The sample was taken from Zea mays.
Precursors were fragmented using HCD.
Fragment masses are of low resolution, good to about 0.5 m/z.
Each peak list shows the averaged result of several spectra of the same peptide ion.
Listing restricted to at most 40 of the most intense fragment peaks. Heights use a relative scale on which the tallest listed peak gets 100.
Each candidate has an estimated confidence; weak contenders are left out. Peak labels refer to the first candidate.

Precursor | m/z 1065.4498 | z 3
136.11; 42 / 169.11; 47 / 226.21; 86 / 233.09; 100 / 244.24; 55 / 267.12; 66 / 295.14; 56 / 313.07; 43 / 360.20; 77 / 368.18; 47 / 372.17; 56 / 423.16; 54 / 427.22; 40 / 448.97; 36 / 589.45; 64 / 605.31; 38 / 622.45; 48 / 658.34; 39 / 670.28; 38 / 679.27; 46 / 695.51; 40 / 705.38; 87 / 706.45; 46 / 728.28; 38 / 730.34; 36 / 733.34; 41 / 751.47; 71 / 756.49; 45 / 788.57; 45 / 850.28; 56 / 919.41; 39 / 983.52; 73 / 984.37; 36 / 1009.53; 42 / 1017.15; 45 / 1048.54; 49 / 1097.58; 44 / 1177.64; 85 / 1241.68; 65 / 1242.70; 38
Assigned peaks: 233.09: y2 | 983.52: y9 | 1097.58: y11 | 1241.68: y13 | 705.38: y15++ | 295.14: b2 | 423.16: b3 | 679.27: b7 | 267.12: a2 | 136.11: immonium Y | 984.37: y9 M+1 | 1242.70: y13 M+1
Assignment: MYQGAGADMGGAGGMDEDAPAGSGGPGPKIEEVD [low, 60%]